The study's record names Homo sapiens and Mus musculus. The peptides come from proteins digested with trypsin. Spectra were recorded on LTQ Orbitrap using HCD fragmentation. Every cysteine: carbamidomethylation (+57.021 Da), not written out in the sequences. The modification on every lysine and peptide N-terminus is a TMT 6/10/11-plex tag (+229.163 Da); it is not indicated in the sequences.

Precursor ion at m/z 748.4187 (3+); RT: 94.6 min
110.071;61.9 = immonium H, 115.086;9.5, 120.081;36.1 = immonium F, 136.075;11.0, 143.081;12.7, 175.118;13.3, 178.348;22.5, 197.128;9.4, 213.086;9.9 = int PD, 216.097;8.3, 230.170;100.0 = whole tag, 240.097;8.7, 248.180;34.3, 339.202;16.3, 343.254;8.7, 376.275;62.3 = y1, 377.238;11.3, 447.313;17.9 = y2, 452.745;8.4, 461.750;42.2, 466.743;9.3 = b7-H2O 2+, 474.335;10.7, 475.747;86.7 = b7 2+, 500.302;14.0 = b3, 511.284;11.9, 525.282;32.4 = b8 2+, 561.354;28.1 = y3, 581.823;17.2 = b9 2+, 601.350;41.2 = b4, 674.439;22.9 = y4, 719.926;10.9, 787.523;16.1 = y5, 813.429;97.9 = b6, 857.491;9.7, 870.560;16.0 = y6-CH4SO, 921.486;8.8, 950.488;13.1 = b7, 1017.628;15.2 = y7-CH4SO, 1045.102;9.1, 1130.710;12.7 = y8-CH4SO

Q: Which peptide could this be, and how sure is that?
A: AQATPDHVLFM(ox)LLNAK
Match probability: 0.90
Alternatives: none